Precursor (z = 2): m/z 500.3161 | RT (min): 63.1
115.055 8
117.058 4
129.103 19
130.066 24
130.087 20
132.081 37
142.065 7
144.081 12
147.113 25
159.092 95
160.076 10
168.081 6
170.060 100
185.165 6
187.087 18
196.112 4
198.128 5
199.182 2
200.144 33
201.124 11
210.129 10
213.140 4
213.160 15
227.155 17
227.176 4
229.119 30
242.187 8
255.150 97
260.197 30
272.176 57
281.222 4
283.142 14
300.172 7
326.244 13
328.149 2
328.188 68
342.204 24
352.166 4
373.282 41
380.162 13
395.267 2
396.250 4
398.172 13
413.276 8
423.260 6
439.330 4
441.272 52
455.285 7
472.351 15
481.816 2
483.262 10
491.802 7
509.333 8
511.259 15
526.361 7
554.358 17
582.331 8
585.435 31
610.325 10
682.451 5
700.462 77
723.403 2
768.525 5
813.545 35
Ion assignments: 147.113 -> y1, 260.197 -> y2, 373.282 -> y3, 472.351 -> y4, 585.435 -> y5, 700.462 -> y6, 813.545 -> y7, 300.172 -> b2, 129.103 -> y1-H2O, 130.087 -> y1-NH3, 242.187 -> y2-H2O, 682.451 -> y6-H2O, 272.176 -> a2, 491.802 -> p-NH3++, 326.244 -> LVL internal, 328.188 -> DLV internal, 342.204 -> LDL internal, 439.330 -> LVLL internal, 441.272 -> LDLV internal, 159.092 -> imm. W
Interpretation: WLDLVLLK
ID confidence: almost certain, 99%
Elemental formula: C50H82N10O11 | Mass error: +1.2 ppm | Species: Homo sapiens | Residues the ladder does not order: none

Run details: Sampled organism(s): Homo sapiens. Precursors were fragmented using HCD.